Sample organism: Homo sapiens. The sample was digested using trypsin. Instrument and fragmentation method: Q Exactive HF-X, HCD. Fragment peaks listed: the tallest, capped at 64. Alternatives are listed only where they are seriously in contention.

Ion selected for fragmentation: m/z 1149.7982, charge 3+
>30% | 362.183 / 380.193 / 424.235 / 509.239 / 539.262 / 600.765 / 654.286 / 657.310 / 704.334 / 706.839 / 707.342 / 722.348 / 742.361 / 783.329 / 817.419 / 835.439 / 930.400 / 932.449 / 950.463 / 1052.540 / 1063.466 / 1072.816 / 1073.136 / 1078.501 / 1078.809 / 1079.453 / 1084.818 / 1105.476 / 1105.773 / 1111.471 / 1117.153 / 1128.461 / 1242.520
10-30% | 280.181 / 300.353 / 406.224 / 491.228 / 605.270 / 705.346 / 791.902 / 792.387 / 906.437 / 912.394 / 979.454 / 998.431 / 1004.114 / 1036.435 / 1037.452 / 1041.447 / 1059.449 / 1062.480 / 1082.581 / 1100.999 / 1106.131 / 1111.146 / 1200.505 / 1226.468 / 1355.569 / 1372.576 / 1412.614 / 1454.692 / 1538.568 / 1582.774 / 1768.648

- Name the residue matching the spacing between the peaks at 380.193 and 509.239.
  A gap of 129.046 fits glutamate (E), residue mass 129.043.

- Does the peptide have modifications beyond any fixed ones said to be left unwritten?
  Yes, it is modified: a SILAC label on K9, phosphorylation on S16, phosphorylation on S19 and a SILAC label on K28.

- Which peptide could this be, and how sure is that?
  ELHENVLDK[+4.0251]ELEENDS[+79.9663]ENS[+79.9663]EFEDDGSEK[+4.0251] (high, 99%)

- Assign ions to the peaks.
  280.18 → y2
362.18 → b3-18
380.19 → b3
406.22 → y4-18
424.24 → y4
491.23 → b4-18
509.24 → b4
539.26 → y5
605.27 → b5-18
654.29 → y6
704.33 → b6-18
722.35 → b6
783.33 → y7
791.90 → b13^2+
817.42 → b7-18
835.44 → b7
906.44 → b15^2+
912.39 → y8-18
930.40 → y8
932.45 → b8-18
950.46 → b8
1059.45 → y9
1062.48 → b18-98^2+
1082.58 → b9
1111.47 → b18^2+
1117.15 → p-98^3+
1128.46 → y10-98
1242.52 → y11-98

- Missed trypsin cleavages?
  No site was missed.